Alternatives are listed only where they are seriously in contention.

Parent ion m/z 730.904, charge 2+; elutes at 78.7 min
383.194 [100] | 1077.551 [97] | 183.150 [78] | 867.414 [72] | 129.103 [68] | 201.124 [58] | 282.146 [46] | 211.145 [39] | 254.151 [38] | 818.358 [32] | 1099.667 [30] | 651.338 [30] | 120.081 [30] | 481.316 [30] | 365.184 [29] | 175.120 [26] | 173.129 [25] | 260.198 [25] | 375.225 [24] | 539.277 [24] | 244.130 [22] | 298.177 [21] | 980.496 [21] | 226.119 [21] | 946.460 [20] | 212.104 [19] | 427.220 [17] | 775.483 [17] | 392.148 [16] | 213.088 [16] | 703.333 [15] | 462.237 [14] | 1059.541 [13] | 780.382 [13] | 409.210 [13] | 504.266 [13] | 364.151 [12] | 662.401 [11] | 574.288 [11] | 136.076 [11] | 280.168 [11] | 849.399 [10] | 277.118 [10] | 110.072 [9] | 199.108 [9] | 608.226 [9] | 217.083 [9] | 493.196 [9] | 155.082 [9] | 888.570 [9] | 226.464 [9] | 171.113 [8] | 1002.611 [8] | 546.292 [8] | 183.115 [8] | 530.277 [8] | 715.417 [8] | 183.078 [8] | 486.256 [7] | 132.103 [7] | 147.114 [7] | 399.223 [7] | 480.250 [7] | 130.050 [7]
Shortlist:
1. ETMPNILQIFVR: 90%
Matched intensity: 10%
Cleavages seen: 6 of 11
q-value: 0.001
Neutral mass: 1459.793 Da
Explained peaks:
383.194 [100] unassigned | 1077.551 [97] unassigned | 183.150 [78] unassigned | 867.414 [72] unassigned | 129.103 [68] unassigned | 201.124 [58] unassigned | 282.146 [46] unassigned | 211.145 [39] unassigned | 254.151 [38] unassigned | 818.358 [32] unassigned | 1099.667 [30] y_9 | 651.338 [30] unassigned | 120.081 [30] immonium F | 481.316 [30] unassigned | 365.184 [29] unassigned | 175.120 [26] y_1 | 173.129 [25] unassigned | 260.198 [25] unassigned | 375.225 [24] unassigned | 539.277 [24] unassigned | 244.130 [22] unassigned | 298.177 [21] unassigned | 980.496 [21] unassigned | 226.119 [21] unassigned | 946.460 [20] unassigned | 212.104 [19] unassigned | 427.220 [17] unassigned | 775.483 [17] y_6 | 392.148 [16] unassigned | 213.088 [16] b_2-H2O | 703.333 [15] unassigned | 462.237 [14] unassigned | 1059.541 [13] unassigned | 780.382 [13] unassigned | 409.210 [13] unassigned | 504.266 [13] unassigned | 364.151 [12] unassigned | 662.401 [11] y_5 | 574.288 [11] unassigned | 136.076 [11] unassigned | 280.168 [11] unassigned | 849.399 [10] unassigned | 277.118 [10] unassigned | 110.072 [9] unassigned | 199.108 [9] unassigned | 608.226 [9] unassigned | 217.083 [9] unassigned | 493.196 [9] unassigned | 155.082 [9] unassigned | 888.570 [9] y_7 | 226.464 [9] unassigned | 171.113 [8] unassigned | 1002.611 [8] y_8 | 546.292 [8] unassigned | 183.115 [8] unassigned | 530.277 [8] unassigned | 715.417 [8] unassigned | 183.078 [8] unassigned | 486.256 [7] unassigned | 132.103 [7] unassigned | 147.114 [7] unassigned | 399.223 [7] unassigned | 480.250 [7] unassigned | 130.050 [7] unassigned

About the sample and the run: Protease for the digest: trypsin. The technique used to fragment the peptides was HCD.